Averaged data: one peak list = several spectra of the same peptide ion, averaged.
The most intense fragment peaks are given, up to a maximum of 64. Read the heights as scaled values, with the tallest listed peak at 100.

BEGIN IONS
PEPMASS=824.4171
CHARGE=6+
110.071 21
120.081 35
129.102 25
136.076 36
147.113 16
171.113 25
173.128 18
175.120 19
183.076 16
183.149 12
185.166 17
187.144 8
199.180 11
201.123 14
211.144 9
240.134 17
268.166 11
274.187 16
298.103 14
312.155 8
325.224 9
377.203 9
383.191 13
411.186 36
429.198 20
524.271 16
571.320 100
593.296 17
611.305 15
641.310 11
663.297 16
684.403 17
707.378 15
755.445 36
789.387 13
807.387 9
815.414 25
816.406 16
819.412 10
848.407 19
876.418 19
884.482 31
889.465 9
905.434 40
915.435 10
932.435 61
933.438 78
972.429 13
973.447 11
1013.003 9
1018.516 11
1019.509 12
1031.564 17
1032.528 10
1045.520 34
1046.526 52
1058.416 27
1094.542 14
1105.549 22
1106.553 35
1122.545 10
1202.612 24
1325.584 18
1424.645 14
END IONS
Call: IGSIGVM[Oxidation]M[Oxidation]SHVSYAGHLAQAGVDITLIYSGAHKVDGNQFEALPAEVR
Reliability: highly likely, 90%
Modifications: oxidation on M7 and oxidation on M8; Elemental formula: C217H342N60O68S2; Calculated mass: 4940.4589 Da; Explained intensity: 29%; Bonds covered: 10 of 46
Assignments: {"y1": 175.120, "y2": 274.187, "y5": 571.320, "y6": 684.403, "y7": 755.445, "y8": 884.482, "y9": 1031.564, "y19²⁺": 1013.003, "y20²⁺": 1094.542, "b2": 171.113, "b3-H2O": 240.134, "immonium H": 110.071, "immonium F": 120.081, "immonium Y": 136.076}

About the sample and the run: The sample analysed here came from Escherichia coli. Which fragmentation method? HCD.